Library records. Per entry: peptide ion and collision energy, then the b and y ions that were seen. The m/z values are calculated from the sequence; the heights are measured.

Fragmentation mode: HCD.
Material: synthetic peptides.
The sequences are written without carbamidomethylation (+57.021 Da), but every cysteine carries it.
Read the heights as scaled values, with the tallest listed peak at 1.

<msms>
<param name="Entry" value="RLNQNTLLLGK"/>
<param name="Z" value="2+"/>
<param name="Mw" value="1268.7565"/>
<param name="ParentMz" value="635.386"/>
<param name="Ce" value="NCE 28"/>
<mass>147.113 204.134 270.192 313.672 317.218 364.196 384.235 420.738 430.302 477.280 512.294 533.822 543.386 562.333 644.434 727.385 758.477 840.469 953.553 1000.579 1066.637 1113.663 1123.658</mass>
<abundance>0.216 0.863 0.012 0.008 0.587 0.289 0.019 0.159 0.208 0.121 0.027 0.021 0.035 0.016 0.023 0.268 0.012 0.670 1.000 0.013 0.723 0.017 0.273</abundance>
<annotation>"y1" "y2" "b2" "b5 2+" "y3" "b6 2+" "b3" "b7 2+" "y4" "b8 2+" "b4" "b9 2+" "y5" "b10 2+" "y6" "b6" "y7" "b7" "b8" "y9" "b9" "y10" "b10"</annotation>
</msms>

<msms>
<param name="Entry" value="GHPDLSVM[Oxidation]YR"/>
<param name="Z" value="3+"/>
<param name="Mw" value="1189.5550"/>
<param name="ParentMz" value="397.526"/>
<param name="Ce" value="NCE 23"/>
<mass>175.119 195.088 204.087 243.112 292.140 292.647 304.145 336.163 338.182 353.680 407.167 427.197 485.218 498.745 520.251 584.286 607.283 671.318 706.352 784.402 853.387 899.429</mass>
<abundance>0.049 0.280 0.003 0.052 0.005 0.123 0.054 0.036 0.313 0.009 0.161 0.008 1.000 0.048 0.281 0.305 0.390 0.112 0.058 0.012 0.006 0.009</abundance>
<annotation>"y1" "b2" "b4 2+" "y3 2+" "b3" "y4 2+" "b6 2+" "y5 2+" "y2" "b7 2+" "b4" "b8 2+" "y3" "y8 2+" "b5" "y4" "b6" "y5" "b7" "y6" "b8" "y7"</annotation>
</msms>

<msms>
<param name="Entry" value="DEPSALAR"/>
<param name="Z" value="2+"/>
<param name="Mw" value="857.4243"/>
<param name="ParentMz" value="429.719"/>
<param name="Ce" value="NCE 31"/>
<mass>175.119 245.077 246.156 259.158 307.685 342.130 359.240 430.277 517.309 614.362</mass>
<abundance>0.097 0.140 0.060 0.001 0.734 0.001 0.098 0.331 0.810 1.000</abundance>
<annotation>"y1" "b2" "y2" "y5 2+" "y6 2+" "b3" "y3" "y4" "y5" "y6"</annotation>
</msms>

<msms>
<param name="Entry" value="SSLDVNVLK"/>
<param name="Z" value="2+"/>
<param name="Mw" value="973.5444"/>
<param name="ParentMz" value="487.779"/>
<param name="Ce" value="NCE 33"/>
<mass>147.113 175.071 260.197 288.155 359.265 400.747 403.182 473.308 502.251 572.377 616.294 687.404 715.362 800.488 887.520</mass>
<abundance>0.155 0.347 0.217 0.011 0.086 0.033 0.047 0.177 0.009 0.389 0.012 1.000 0.011 0.500 0.087</abundance>
<annotation>"y1" "b2" "y2" "b3" "y3" "y7 2+" "b4" "y4" "b5" "y5" "b6" "y6" "b7" "y7" "y8"</annotation>
</msms>

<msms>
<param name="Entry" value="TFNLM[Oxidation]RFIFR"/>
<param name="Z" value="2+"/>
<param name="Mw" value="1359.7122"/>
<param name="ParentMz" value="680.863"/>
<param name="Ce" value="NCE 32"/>
<mass>175.119 249.123 322.187 363.166 369.724 435.271 476.250 582.340 1039.539 1186.608</mass>
<abundance>1.000 0.353 0.180 0.266 0.058 0.080 0.078 0.278 0.133 0.184</abundance>
<annotation>"y1" "b2" "y2" "b3" "y5 2+" "y3" "b4" "y4" "b8" "b9"</annotation>
</msms>

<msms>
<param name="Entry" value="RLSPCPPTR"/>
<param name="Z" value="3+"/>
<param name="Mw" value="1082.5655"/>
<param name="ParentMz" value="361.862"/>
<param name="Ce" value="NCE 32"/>
<mass>175.119 235.640 270.192 276.167 357.224 373.219 454.277 470.272 614.308 630.303</mass>
<abundance>0.350 0.104 0.120 0.041 1.000 0.357 0.055 0.860 0.091 0.028</abundance>
<annotation>"y1" "y4 2+" "b2" "y2" "b3" "y3" "b4" "y4" "b5" "y5"</annotation>
</msms>

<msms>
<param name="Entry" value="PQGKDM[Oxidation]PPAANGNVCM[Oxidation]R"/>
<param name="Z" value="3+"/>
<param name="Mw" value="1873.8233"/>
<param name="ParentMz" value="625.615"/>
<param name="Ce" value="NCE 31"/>
<mass>175.119 226.119 283.140 385.679 433.684 434.205 469.724 482.185 505.242 526.262 553.247 562.264 581.253 601.774 673.297 695.296 752.318 770.350 825.363 866.361 937.398 1008.435 1105.488</mass>
<abundance>0.229 0.715 0.139 0.574 0.120 0.227 0.352 0.590 0.551 0.185 0.189 0.197 0.319 0.776 0.500 0.349 0.964 0.146 0.391 1.000 0.798 0.325 0.332</abundance>
<annotation>"y1" "b2" "b3" "b7 2+" "y7 2+" "b8 2+" "b9 2+" "y3" "b10 2+" "b5" "y10 2+" "b11 2+" "y4" "y11 2+" "b6" "y5" "y6" "b7" "y15 2+" "y7" "y8" "y9" "y10"</annotation>
</msms>

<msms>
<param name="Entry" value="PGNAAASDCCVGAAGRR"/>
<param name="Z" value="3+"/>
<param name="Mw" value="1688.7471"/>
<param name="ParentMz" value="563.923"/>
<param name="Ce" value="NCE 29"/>
<mass>155.081 175.119 269.124 340.162 411.199 482.236 503.737 561.251 604.767 640.285 675.804 684.295 711.322 768.344 796.854</mass>
<abundance>0.226 0.029 0.287 0.284 0.087 0.056 0.292 0.071 0.336 0.700 1.000 0.047 0.446 0.597 0.951</abundance>
<annotation>"b2" "y1" "b3" "b4" "b5" "b6" "y9 2+" "y10 2+" "y11 2+" "y12 2+" "y13 2+" "b8" "y14 2+" "y15 2+" "y16 2+"</annotation>
</msms>